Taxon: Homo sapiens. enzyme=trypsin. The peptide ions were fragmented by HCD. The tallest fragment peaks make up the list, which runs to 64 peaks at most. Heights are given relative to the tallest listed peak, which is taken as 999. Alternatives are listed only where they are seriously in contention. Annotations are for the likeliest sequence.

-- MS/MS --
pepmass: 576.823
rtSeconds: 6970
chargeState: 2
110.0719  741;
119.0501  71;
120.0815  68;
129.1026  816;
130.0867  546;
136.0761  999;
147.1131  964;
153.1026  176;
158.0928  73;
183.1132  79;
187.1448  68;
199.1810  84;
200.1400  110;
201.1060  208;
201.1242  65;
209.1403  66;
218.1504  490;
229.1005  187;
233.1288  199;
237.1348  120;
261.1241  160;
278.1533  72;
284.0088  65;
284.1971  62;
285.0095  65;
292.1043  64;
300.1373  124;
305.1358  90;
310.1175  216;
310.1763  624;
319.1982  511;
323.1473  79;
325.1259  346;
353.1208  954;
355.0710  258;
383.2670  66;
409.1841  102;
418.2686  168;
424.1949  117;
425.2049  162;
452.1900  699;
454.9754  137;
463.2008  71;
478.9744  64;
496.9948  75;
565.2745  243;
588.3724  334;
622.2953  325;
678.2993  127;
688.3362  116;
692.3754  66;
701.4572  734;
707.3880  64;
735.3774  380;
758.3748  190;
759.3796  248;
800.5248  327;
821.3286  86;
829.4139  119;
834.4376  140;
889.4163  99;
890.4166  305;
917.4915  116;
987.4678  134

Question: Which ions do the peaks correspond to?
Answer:
mz,ion
147.1131,y1 +K
218.1504,y2 +A
319.1982,y3 +T
418.2686,y4 +V
588.3724,y6 +GI
701.4572,y7 +I
800.5248,y8 +V
353.1208,b3 +[+43.0058]-GDH
452.1900,b4 +V
565.2745,b5 +I
622.2953,b6 +G
735.3774,b7 +I
129.1026,y1-H2O
130.0867,y1-NH3
200.1400,y2-H2O
201.1242,y2-NH3
917.4915,b9-H2O
325.1259,a3
424.1949,a4
707.3880,a7
209.1403,int HV-CO
237.1348,int HV
284.1971,int IGI
383.2670,int VIGI
110.0719,immonium H

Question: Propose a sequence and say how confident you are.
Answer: [+43.0058]-GDHVIGIVTAK (0.99)

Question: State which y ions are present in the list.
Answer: y1, y2, y3, y4, y6, y7 and y8.

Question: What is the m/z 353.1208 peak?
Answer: The ion observed at m/z 353.1208 is b3. It represents the first 3 residues (GDH), charge 1+.

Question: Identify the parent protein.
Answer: Exosome complex component RRP40 (EXOSC3, Q9NQT5), residues 114 to 124.

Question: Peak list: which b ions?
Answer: b3, b4, b5, b6 and b7.